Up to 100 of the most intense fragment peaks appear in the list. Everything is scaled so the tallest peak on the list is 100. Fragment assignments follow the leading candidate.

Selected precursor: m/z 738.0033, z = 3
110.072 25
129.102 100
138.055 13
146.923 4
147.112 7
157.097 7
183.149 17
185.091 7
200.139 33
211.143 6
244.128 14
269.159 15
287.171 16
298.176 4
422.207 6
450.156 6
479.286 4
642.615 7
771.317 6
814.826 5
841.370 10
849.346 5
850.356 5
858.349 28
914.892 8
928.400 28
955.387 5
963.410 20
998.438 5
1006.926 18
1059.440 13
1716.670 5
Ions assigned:
- 110.07: H immonium
- 129.10: y1-H2O
- 147.11: y1
- 157.10: SP-CO internal
- 183.15: PI-CO internal
- 185.09: SP internal
- 200.14: b2
- 211.14: PI internal
- 269.16: b3-H2O
- 287.17: b3
- 298.18: SPI internal
- 422.21: y4
- 642.62: y21³⁺
- 771.32: y17²⁺
- 814.83: y18²⁺
- 841.37: y9
- 849.35: y19-H2O²⁺
- 858.35: y19²⁺
- 914.89: y20²⁺
- 928.40: y10
- 963.41: y21²⁺
- 1006.93: y22²⁺
- 1059.44: y11
Sequences that fit:
  AKSPISSGSGGSHMSGTSSSSGMK (confidence 90%)
Chemical formula: C86H146N28O36S2
Theoretical neutral mass: 2210.9896 Da
Matched intensity: 87%
Bonds covered: 11 of 23
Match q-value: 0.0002
From protein: Mediator of RNA polymerase II transcription subunit 1 (MED1, Q15648)
Species: Homo sapiens
Neutral mass: 2210.988 Da

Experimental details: The specimen is from Homo sapiens. Sample details: strain: Fujioka; material: cultured cells, crosslinked nuclear lysate; clinical group: acute myeloid leukemia; treatment: FOXC1 antibody pull-down; extract: RIME immunoprecipitate. The peptides result from digestion with trypsin. Fragmentation by HCD; spectra measured on Q Exactive.